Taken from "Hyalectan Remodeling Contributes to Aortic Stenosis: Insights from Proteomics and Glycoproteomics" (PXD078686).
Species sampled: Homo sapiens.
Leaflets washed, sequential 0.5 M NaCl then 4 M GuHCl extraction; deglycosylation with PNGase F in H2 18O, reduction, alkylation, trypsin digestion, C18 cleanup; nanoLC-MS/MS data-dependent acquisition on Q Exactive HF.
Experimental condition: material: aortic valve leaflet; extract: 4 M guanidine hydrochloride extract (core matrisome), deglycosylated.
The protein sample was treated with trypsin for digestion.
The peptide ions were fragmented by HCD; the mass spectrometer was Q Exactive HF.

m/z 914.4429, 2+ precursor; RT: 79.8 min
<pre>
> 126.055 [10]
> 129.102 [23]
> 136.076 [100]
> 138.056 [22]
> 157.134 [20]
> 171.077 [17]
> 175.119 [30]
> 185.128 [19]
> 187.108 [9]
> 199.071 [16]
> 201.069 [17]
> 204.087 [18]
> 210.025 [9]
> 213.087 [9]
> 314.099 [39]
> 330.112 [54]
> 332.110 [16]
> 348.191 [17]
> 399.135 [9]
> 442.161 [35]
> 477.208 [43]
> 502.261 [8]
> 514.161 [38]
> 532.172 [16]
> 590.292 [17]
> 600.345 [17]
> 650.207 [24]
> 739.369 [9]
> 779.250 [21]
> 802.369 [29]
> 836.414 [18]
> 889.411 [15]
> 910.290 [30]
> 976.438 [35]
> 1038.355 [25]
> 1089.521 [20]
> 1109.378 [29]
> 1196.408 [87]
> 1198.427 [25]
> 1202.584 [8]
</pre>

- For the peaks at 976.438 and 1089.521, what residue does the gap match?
  The residue matching the gap of 113.083 is leucine or isoleucine (L/I), residue mass 113.084.

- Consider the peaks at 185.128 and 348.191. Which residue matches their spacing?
  Gap: 163.063 | Match: tyrosine (Y) | Residue mass: 163.063

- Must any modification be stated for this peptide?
  No reportable modification.

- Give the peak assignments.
  y4+: 477.208
y5+ +I: 590.292
y7+ +PD: 802.369
y8+ +S: 889.411
y9+ +S: 976.438
y10+ +I: 1089.521
b2+ +AL: 185.128
b3+ +Y: 348.191
b6+ +YDL: 739.369
a2+: 157.134
YYD internal: 442.161
immonium Y: 136.076

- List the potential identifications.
  ALYYDLISSPDIHGTY - 0.99

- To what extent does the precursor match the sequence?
  Error -0.8 ppm vs. calculated m/z 914.4436.